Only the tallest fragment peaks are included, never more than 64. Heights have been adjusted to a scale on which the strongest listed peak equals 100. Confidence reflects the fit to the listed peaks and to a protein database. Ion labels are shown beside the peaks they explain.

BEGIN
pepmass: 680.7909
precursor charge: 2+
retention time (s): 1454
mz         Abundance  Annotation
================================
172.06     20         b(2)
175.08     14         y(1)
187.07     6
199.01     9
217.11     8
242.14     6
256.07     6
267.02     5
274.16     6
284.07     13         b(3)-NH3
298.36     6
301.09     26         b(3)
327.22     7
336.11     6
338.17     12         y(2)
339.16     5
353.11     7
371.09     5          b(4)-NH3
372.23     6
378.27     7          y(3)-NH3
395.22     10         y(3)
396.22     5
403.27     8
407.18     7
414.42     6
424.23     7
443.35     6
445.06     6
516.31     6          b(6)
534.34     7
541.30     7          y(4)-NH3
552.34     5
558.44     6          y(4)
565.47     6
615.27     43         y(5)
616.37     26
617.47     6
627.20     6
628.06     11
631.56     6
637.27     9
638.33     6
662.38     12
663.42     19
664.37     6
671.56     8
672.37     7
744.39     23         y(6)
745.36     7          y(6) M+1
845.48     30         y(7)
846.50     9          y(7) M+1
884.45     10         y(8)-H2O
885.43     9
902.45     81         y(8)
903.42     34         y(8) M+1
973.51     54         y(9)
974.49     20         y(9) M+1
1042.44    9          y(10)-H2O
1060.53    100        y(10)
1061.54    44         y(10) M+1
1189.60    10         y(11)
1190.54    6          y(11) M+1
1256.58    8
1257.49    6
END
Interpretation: NGESAGTEGYGYR (prob. 99%)
Modifications: none
Elemental formula: C56H81N17O23
Intensity explained: 67%
Observed mass: 1359.567 Da

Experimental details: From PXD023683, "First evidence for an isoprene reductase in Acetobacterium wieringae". Experimental condition: organism: enrichment culture (Acetobacterium wieringae and Comamonas sp.); material: cells; medium: H2/bicarbonate minimal medium; treatment: no isoprene; time: 10 days. Enzyme: trypsin. Instrument: Orbitrap Fusion Lumos, HCD. Fragment masses are of low resolution, good to about 0.5 m/z.